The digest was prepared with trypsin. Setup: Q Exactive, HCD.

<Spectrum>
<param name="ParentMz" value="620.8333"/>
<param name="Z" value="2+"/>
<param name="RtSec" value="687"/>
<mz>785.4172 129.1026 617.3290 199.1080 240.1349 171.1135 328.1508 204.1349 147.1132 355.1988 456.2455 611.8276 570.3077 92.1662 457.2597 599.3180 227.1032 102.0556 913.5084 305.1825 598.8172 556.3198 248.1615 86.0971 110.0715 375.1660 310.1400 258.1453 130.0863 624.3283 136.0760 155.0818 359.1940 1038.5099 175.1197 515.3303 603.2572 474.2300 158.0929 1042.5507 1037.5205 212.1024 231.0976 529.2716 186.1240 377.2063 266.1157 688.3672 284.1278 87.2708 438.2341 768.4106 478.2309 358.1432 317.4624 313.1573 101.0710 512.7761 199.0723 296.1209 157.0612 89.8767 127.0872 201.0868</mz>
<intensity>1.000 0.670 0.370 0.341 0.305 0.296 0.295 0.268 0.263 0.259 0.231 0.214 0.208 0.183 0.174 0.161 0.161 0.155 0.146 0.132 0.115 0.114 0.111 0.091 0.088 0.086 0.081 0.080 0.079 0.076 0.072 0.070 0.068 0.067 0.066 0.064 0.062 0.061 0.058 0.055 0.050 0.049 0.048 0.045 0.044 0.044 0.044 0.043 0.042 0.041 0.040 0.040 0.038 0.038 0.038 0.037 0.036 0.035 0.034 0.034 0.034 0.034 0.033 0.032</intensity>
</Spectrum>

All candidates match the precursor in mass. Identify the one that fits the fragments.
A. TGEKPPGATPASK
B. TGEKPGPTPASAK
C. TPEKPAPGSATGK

Candidate C. Number of matched b and y ions: 3 for A, 3 for B and 14 for C.

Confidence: almost certain, 99%
Peak assignments: y1 at 147.11, y2 at 204.13, y3 at 305.18, y7 at 617.33, y8 at 688.37, y9 at 785.42, y10 at 913.51, y10(2+) at 457.26, y11 at 1042.55, y12(2+) at 570.31, b2 at 199.11, b3 at 328.15, b4 at 456.25, b11 at 1037.52, y1-18 at 129.10, y1-17 at 130.09, y2-18 at 186.12, y4-17 at 359.19, y7-18 at 599.32, y11-18(2+) at 512.78, b3-18 at 310.14, b4-18 at 438.23, a2 at 171.11, prec-18(2+) at 611.83, int(PG-28) at 127.09, int(PG) at 155.08, int(PE) at 227.10, int(EK-18) at 240.13, int(EK) at 258.15, int(PEK) at 355.20, imm E at 102.06